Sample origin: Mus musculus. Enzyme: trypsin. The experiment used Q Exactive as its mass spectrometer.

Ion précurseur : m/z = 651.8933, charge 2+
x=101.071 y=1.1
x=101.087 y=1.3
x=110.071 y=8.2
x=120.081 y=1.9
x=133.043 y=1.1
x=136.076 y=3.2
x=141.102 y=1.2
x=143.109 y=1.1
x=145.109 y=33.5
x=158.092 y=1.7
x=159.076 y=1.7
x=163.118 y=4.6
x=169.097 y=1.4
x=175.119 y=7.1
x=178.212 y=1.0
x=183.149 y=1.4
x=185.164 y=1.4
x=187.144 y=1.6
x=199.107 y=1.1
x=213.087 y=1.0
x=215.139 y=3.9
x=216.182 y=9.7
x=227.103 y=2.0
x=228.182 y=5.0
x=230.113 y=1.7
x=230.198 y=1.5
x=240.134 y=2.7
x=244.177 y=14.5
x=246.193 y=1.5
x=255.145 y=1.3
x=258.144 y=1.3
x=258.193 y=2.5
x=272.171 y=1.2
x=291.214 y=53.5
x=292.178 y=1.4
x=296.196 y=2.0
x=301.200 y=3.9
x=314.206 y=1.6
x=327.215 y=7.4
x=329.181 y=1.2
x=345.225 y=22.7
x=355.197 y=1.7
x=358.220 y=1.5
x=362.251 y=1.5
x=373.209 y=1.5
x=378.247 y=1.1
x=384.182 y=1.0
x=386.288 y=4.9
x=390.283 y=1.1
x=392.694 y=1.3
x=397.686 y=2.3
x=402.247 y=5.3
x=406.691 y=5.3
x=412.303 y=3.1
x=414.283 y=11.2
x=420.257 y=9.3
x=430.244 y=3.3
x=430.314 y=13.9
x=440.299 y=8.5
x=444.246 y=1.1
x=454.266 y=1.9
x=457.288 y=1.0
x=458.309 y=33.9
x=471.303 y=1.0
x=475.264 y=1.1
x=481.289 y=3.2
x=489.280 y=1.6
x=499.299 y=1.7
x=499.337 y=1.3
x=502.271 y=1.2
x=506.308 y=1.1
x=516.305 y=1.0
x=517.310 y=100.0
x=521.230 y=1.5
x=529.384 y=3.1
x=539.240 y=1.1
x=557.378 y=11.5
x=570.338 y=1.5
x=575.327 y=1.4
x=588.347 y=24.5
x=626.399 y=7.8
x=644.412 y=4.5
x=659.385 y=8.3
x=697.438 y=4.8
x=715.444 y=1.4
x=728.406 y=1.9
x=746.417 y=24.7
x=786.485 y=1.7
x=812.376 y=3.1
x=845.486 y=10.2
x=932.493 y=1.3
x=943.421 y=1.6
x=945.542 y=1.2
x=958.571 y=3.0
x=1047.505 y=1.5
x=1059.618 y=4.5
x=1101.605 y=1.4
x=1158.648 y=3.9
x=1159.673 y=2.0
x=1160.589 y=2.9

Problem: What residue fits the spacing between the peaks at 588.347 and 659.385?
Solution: The gap comes to 71.038. The residue that fits is alanine (A), residue mass 71.037.

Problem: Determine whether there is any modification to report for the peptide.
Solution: Yes, record an iTRAQ 4-plex tag on the N-terminus and an iTRAQ 4-plex tag on K10.

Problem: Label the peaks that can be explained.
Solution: 141.10 [int. AP-28], 145.11 [cleaved tag], 159.08 [int. SA], 169.10 [int. AP], 187.14 [int. TL-28], 199.11 [int. PE-28], 215.14 [int. TL], 216.18 [a(1)], 227.10 [int. PE], 230.11 [int. SAA], 240.13 [int. AAP], 244.18 [b(1)], 258.14 [int. VSA], 291.21 [y(1)], 296.20 [int. TLV-18], 314.21 [int. TLV], 327.22 [b(2)-18], 329.18 [int. VSAA], 345.23 [b(2)], 402.25 [y(2)-18], 420.26 [y(2)], 430.31 [a(3)], 440.30 [b(3)-18], 458.31 [b(3)], 499.30 [y(3)-18], 517.31 [y(3)], 529.38 [a(4)], 557.38 [b(4)], 570.34 [y(4)-18], 588.35 [y(4)], 626.40 [b(5)-18], 644.41 [b(5)], 659.39 [y(5)], 697.44 [b(6)-18], 715.44 [b(6)], 728.41 [y(6)-18], 746.42 [y(6)], 786.49 [b(7)], 845.49 [y(7)], 958.57 [y(8)], 1059.62 [y(9)]

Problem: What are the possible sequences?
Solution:
#1 (+144.10)-VTLVSAAPEK(+144.10): 99%

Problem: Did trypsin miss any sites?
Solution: No, none.

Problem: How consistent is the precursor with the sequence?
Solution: By calculation the m/z is 651.8972, which means an error of -6.0 ppm.

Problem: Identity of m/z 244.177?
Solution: m/z: 244.177 | Ion: b(1) | Description: the first residue (V), charge 1+